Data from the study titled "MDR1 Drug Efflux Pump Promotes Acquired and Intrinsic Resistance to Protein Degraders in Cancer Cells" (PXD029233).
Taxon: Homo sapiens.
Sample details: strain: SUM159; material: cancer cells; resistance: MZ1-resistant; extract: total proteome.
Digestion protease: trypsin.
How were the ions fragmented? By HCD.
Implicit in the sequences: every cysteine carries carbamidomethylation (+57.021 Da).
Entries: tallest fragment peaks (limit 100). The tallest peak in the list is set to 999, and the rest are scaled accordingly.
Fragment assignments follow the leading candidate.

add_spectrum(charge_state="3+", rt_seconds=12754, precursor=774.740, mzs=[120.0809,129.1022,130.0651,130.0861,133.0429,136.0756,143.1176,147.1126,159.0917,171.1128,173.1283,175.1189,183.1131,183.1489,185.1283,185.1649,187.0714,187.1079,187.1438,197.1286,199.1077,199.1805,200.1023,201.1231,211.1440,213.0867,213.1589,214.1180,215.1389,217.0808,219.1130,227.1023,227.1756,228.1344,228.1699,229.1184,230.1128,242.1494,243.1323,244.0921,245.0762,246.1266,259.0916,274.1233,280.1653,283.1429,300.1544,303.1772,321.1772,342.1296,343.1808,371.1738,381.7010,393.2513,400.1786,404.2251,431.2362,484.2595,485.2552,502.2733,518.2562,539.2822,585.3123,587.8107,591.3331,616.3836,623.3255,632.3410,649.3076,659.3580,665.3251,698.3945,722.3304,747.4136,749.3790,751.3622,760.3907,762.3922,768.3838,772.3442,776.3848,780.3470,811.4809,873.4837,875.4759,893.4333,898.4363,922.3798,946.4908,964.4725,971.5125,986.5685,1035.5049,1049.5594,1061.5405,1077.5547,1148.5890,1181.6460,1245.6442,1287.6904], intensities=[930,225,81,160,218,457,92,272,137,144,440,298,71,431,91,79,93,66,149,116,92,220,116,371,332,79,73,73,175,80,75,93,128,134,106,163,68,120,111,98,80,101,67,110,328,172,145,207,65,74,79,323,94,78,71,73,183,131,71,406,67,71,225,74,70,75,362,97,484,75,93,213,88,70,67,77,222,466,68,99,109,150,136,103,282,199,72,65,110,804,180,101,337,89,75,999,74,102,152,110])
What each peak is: 175.1189 -> y1; 303.1772 -> y2; 431.2362 -> y3; 502.2733 -> y4; 649.3076 -> y5; 762.3922 -> y6; 381.7010 -> y6^2+; 875.4759 -> y7; 1035.5049 -> y8; 518.2562 -> y8^2+; 1148.5890 -> y9; 1245.6442 -> y10; 623.3255 -> y10^2+; 187.0714 -> b2; 300.1544 -> b3; 665.3251 -> b6; 780.3470 -> b7; 893.4333 -> b8; 964.4725 -> b9; 1077.5547 -> b10; 539.2822 -> b10^2+; 587.8107 -> b11^2+; 1287.6904 -> b12; 946.4908 -> b17^2+; 484.2595 -> y4-18; 585.3123 -> y5-64; 698.3945 -> y6-64; 811.4809 -> y7-64; 971.5125 -> y8-64; 1181.6460 -> y10-64; 1049.5594 -> a10; 371.1738 -> internal PLC; 133.0429 -> C(cam) immonium
Match: DALLDHDLALPLCLLM(ox)AQQR (prob. 99%)
Elemental formula: C100H168N28O31S2; Calculated mass: 2321.1872 Da; Explained intensity: 45%; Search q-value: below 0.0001; Protein match: THO complex subunit 2 (THOC2, Q8NI27); Protein positions: 731-750; Species: Homo sapiens